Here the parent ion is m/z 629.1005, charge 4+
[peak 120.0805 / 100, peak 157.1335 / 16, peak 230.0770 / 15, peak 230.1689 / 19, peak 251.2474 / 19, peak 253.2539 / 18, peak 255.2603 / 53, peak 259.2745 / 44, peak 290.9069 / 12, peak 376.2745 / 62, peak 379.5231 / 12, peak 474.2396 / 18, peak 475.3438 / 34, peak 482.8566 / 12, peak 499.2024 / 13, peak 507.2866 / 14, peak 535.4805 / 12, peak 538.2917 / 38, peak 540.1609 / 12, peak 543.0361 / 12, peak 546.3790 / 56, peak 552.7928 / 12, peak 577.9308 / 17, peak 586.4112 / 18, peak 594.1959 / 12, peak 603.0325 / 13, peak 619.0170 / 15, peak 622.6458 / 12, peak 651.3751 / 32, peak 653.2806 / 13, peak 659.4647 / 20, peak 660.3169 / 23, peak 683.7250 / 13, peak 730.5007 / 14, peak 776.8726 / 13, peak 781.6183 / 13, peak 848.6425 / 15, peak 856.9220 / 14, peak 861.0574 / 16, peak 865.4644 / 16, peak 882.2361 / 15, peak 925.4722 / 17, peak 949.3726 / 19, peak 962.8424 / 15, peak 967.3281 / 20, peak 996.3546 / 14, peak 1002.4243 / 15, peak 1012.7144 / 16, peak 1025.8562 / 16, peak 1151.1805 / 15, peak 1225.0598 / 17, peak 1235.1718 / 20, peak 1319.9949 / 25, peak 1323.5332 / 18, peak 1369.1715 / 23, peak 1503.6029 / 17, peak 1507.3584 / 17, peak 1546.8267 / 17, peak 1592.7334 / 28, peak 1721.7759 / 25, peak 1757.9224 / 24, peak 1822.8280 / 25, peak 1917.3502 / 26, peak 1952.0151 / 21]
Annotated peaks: 120.08: F immonium, 230.17: intact tag, 376.27: y1+, 475.34: y2+, 538.29: b3+, 546.38: y3+, 651.38: b4+, 659.46: y4+, 730.50: y5+, 865.46: b6+
Sequence: [TMT6plex]-NGHLVDNLDNDSLFALAVK[TMT6plex] (probable, 90%)
Mods: a TMT 6/10/11-plex tag on the N-terminus and a TMT 6/10/11-plex tag on K19
Chemical formula: C106[13C]8H183N27[15N]2O34
Calculated monoisotopic mass: 2512.3691 Da
Precursor error: +1.5 ppm
Matched intensity: 29%
Precursor neutral mass: 2512.373 Da
Residues whose order the peaks leave open: N1-H3, V5-D6, N7-F14

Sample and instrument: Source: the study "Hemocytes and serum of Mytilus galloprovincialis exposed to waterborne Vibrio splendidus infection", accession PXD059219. Sample origin: Mytilus galloprovincialis. The proteins had been digested by trypsin. Acquisition was done on LTQ Orbitrap Elite.